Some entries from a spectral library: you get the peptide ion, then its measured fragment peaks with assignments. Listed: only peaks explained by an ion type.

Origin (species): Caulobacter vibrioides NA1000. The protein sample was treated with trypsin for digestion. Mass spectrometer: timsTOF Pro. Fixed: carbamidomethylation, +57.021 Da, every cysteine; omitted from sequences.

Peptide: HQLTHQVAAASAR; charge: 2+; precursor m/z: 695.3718
1389.734;100[p] 1235.643;5[y12-NH3] 1124.615;2[y11] 1011.531;1[y10] 910.488;3[y9]
773.421;2[y8] 645.363;4[y7] 626.844;6[y12++] 617.832;2[y12-H2O++] 546.291;4[y6]
480.253;2[b4] 379.204;2[b3] 266.120;3[b2]
Assignment confidence: firm, 99%

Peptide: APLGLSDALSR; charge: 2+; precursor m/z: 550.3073
931.520;83[y9] 818.436;100[y8] 761.419;6[y7] 648.331;46[y6] 561.294;13[y5]
541.305;7[p-H2O++] 515.292;54[y10++ isotope] 514.791;49[y10++] 505.784;6[y10-H2O++] 466.263;5[y9++]
452.287;10[b5] 339.200;23[b4]
Assignment confidence: firm, 99%

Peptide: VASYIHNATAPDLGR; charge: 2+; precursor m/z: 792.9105
1584.808;100[p] 1051.521;9[y10] 914.471;5[y9] 800.435;2[y8] 785.392;4[b7]
707.855;3[y13++] 671.358;2[b6] 664.342;2[y12++] 643.355;2[a6] 628.343;3[y6]
583.311;2[y11++ isotope] 582.810;1[y11++] 534.282;4[b5] 460.248;2[y4] 403.193;3[b4-H2O]
345.221;2[y3]
Assignment confidence: firm, 99%